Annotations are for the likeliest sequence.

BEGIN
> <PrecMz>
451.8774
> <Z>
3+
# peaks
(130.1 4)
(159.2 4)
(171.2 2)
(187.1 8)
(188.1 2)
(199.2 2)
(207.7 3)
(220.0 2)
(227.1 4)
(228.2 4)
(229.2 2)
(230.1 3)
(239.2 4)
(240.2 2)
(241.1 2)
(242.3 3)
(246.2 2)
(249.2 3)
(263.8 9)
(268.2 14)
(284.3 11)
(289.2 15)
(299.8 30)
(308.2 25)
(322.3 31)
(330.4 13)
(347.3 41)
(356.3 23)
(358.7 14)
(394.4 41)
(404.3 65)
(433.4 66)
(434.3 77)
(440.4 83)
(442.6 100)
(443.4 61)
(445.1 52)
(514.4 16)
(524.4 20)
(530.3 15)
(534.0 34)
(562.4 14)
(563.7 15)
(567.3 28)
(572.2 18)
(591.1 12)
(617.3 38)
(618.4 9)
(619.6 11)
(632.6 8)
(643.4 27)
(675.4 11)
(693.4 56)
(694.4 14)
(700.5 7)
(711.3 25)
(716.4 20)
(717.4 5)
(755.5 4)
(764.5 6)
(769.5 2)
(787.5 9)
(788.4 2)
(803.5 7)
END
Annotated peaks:
  404.3 y3
  394.4 b7++
  322.3 b5++
  567.3 y4
  643.4 b5
  711.3 y6
  356.3 y6++
  524.4 b9-H2O++
  572.2 b4
  289.2 y2
  284.3 y4++
  787.5 b7
  700.5 b6
  159.2 immonium W
  230.1 a2
  769.5 b7-H2O
  788.4 b7 isotope
Candidate sequences:
1) KEQWAGSYDNR, near certain
PTMs: none
Molecular formula: C58H84N18O20
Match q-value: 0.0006
Observed mass: 1352.610 Da
Stretches of unproven order: K1-W4, N10-R11

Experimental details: Material from Arabidopsis thaliana was analysed. Proteolytic enzyme: trypsin. The mass spectrometer was LTQ Orbitrap Velos. MS2 resolution: low (0.5 m/z tolerance).